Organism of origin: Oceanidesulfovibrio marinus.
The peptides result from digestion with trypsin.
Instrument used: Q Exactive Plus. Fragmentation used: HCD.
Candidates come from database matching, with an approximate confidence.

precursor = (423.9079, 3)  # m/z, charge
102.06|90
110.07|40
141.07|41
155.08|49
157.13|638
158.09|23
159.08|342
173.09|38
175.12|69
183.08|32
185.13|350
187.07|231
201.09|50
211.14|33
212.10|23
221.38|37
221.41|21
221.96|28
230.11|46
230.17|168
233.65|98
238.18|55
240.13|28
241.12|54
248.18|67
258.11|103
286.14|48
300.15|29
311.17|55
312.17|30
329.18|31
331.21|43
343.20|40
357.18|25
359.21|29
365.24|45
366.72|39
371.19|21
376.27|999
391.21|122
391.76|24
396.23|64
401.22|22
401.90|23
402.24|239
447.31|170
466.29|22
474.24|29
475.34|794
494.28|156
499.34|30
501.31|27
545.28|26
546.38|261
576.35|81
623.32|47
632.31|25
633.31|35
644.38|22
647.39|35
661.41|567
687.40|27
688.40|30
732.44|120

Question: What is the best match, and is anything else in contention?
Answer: (tmt)-TYEAEAK(tmt)
Confidence: high, 98%
Alternative assignments: n/a

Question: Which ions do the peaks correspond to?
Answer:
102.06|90 immonium E
110.07|40 unknown
141.07|41 unknown
155.08|49 unknown
157.13|638 unknown
158.09|23 unknown
159.08|342 unknown
173.09|38 unknown
175.12|69 unknown
183.08|32 unknown
185.13|350 unknown
187.07|231 unknown
201.09|50 unknown
211.14|33 unknown
212.10|23 unknown
221.38|37 unknown
221.41|21 unknown
221.96|28 unknown
230.11|46 unknown
230.17|168 tag ion
233.65|98 unknown
238.18|55 unknown
240.13|28 unknown
241.12|54 unknown
248.18|67 unknown
258.11|103 unknown
286.14|48 unknown
300.15|29 unknown
311.17|55 unknown
312.17|30 unknown
329.18|31 unknown
331.21|43 unknown
343.20|40 unknown
357.18|25 unknown
359.21|29 unknown
365.24|45 unknown
366.72|39 unknown
371.19|21 unknown
376.27|999 y1
391.21|122 unknown
391.76|24 unknown
396.23|64 unknown
401.22|22 unknown
401.90|23 unknown
402.24|239 unknown
447.31|170 y2
466.29|22 a2
474.24|29 unknown
475.34|794 unknown
494.28|156 b2
499.34|30 unknown
501.31|27 unknown
545.28|26 unknown
546.38|261 unknown
576.35|81 y3
623.32|47 b3
632.31|25 unknown
633.31|35 unknown
644.38|22 unknown
647.39|35 y4
661.41|567 unknown
687.40|27 unknown
688.40|30 unknown
732.44|120 unknown

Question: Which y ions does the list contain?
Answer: y1, y2, y3 and y4.

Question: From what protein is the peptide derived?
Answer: Uncharacterized protein (DQK91_13835, A0A6P1ZE94), residues 20 to 26.

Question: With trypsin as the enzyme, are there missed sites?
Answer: The peptide contains none.